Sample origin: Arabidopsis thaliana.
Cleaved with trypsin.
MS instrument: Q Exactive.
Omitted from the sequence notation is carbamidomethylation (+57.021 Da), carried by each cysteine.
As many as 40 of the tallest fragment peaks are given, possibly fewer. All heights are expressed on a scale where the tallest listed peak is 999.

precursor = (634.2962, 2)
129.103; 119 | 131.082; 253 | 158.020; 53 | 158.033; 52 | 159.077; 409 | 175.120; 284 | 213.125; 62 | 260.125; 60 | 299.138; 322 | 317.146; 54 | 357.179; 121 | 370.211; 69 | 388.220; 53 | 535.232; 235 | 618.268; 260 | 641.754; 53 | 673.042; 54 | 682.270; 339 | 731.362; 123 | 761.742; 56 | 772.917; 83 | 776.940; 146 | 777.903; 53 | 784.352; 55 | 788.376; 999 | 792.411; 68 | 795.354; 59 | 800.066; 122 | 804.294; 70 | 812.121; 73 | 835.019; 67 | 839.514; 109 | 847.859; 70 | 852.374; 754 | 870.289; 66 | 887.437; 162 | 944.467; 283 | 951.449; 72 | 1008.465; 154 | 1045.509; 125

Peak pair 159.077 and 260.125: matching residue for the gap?
They sit 101.048 apart, and that matches threonine (T) (residue mass 101.048).

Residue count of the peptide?
It has 12 residues.

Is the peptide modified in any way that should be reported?
Yes, it carries oxidation on M8.

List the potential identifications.
SATGVGIM(ox)MNDR
Conf.: 0.95

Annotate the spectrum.
y1	175.120
y4	535.232
y5	682.270
y6	795.354
y7	852.374
y8	951.449
y9	1008.465
b2	159.077
b3	260.125
b4	317.146
y5-CH4SO	618.268
y7-CH4SO	788.376
y9-CH4SO	944.467
y10-CH4SO	1045.509
b4-H2O	299.138
a2	131.082

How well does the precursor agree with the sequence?
The calculated m/z comes out at 634.2921, for an error of +6.5 ppm.

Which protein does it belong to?
Alcohol dehydrogenase class-3 (ADH2, Q96533), residues 118 to 129 (not unique: other genes encoding it, 2).

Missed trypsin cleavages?
Count: 0.

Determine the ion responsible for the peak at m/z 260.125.
The peak at m/z 260.125 is b3: the first 3 residues (SAT), charge 1+.